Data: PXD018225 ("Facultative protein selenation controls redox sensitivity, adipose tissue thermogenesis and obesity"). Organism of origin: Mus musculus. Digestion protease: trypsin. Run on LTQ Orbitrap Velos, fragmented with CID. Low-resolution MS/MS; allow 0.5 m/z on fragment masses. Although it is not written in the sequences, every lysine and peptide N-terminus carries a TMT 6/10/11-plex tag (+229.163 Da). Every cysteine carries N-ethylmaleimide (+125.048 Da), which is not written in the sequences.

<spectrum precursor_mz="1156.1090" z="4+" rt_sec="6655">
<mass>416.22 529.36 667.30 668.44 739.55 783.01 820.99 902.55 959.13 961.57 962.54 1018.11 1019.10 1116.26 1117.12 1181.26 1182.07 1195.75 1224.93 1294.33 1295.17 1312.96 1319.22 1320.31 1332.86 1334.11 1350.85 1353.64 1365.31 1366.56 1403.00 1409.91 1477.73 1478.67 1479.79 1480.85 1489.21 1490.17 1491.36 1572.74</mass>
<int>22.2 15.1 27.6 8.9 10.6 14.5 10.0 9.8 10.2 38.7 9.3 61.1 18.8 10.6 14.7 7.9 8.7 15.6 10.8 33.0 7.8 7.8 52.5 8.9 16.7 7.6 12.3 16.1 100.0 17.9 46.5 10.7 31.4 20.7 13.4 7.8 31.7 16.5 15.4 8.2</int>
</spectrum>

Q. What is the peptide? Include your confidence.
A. ADLPPPEEEKVEEIPEEWELYYPQKLDLEYSR (99%)

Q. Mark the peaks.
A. 1365.31 -> y29+++, 1018.11 -> b14++, 1319.22 -> b27+++, 1403.00 -> y30+++, 961.57 -> b13++, 1294.33 -> y18++, 1477.73 -> y10+, 667.30 -> y5+, 416.22 -> b2+, 1478.67 -> y10+ isotope, 1332.86 -> y28+++, 1353.64 -> b19++, 1195.75 -> b17++, 529.36 -> b3+, 783.01 -> b10++, 1350.85 -> y19++, 1409.91 -> b20++, 739.55 -> y10++, 959.13 -> y13++, 820.99 -> y11++, 902.55 -> y12++, 668.44 -> y5+ isotope, 1182.07 -> y24+++, 1572.74 -> b22++, 1181.26 -> y16++

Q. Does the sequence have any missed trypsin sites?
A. The enzyme failed to cut after K10 and K25, giving a count of 2.

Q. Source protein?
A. Evolutionarily conserved signaling intermediate in Toll pathway, mitochondrial (Ecsit, Q9QZH6), residues 307 to 338.